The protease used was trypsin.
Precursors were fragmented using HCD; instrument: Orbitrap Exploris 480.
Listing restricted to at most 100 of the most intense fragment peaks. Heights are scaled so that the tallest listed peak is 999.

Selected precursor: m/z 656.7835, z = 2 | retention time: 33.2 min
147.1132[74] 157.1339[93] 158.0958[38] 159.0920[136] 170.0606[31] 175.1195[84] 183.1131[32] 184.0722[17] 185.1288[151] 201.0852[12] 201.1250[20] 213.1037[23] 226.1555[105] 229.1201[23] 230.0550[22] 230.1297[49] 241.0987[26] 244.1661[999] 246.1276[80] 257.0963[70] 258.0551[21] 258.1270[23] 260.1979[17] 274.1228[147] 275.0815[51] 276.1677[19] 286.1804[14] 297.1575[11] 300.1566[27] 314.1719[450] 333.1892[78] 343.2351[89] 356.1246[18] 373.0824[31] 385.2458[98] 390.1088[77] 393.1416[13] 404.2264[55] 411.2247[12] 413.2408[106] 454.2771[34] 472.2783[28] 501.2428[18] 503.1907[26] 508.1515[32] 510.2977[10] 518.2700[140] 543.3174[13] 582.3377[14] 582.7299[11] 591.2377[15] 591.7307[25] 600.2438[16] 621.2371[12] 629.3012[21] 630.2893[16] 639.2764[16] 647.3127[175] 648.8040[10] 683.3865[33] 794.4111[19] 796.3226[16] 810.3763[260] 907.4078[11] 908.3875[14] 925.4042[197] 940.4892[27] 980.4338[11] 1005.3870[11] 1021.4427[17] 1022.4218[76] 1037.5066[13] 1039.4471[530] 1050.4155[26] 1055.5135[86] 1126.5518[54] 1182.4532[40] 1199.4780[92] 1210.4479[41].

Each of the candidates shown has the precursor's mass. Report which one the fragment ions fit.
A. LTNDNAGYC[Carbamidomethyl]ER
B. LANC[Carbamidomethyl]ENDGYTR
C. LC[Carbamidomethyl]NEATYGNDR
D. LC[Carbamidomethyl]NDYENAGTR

Answer: D, LC[Carbamidomethyl]NDYENAGTR.

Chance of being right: 0.99
Annotation: y1 at 175.1195 | a2 at 246.1276 | b2 at 274.1228 | y2 at 276.1677 | y3 at 333.1892 | C[Carbamidomethyl]ND internal at 390.1088 | NDY internal at 393.1416 | y4 at 404.2264 | y5-NH3 at 501.2428 | b4 at 503.1907 | y5 at 518.2700 | y10-H2O++ at 591.2377 | y10-NH3++ at 591.7307 | y10++ at 600.2438 | y6-H2O at 629.3012 | y6-NH3 at 630.2893 | y6 at 647.3127 | y7 at 810.3763 | y8 at 925.4042 | y9-H2O at 1021.4427 | y9-NH3 at 1022.4218 | y9 at 1039.4471 | y10-NH3 at 1182.4532 | y10 at 1199.4780
Apparently also in the isolation window: WADEQTQGHIK, 2+, precursor 656.82. Ions: y1 at 147.1132 | b2 at 258.1270 | y2 at 260.1979 | y4 at 454.2771 | y5 at 582.3377 | y6 at 683.3865 | y8 at 940.4892 | y9 at 1055.5135 | y10 at 1126.5518